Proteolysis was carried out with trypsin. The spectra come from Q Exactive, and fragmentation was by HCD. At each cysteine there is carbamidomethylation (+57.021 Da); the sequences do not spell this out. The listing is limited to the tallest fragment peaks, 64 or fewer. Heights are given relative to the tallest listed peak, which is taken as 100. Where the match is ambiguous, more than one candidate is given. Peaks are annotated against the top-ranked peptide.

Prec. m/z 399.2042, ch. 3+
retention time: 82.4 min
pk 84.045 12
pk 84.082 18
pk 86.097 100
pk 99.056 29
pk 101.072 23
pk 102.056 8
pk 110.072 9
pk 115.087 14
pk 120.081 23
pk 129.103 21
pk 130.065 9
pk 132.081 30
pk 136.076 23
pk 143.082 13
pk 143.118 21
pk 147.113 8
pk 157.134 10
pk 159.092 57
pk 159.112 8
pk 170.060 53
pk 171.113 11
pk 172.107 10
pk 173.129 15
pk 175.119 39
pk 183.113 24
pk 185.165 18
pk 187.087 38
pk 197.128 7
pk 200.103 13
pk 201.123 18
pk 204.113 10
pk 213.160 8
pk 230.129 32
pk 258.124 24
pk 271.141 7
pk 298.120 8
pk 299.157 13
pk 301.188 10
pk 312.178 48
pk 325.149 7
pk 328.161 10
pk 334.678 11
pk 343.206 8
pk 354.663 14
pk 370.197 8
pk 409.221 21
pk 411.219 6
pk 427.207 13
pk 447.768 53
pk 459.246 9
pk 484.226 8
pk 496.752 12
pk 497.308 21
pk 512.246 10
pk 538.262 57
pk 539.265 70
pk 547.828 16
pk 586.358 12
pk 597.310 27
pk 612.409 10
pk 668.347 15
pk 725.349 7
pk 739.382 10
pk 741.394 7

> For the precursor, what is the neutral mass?
1194.591 Da, the result of (m/z minus 1.00728) times 3.

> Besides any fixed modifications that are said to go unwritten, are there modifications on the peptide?
No, none to report.

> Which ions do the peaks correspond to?
* 86.097 = imm(L/I)
* 159.092 = imm(W)
* 312.178 = y2
* 175.119 = y1
* 597.310 = y5
* 101.072 = imm(Q)
* 668.347 = y6
* 427.207 = y3
* 200.103 = internal-AAG
* 299.157 = y5(2+)
* 84.045 = imm(Q-NH3)
* 496.752 = y10-NH3(2+)
* 334.678 = y6(2+)
* 739.382 = y7
* 110.072 = imm(H)
* 370.197 = y7(2+)
* 298.120 = b2-NH3
* 271.141 = internal-QAA

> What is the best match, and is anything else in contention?
WQAAAAGLDHR, 99%

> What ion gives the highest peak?
It is imm(L/I) at m/z 86.097: the immonium ion of leucine or isoleucine.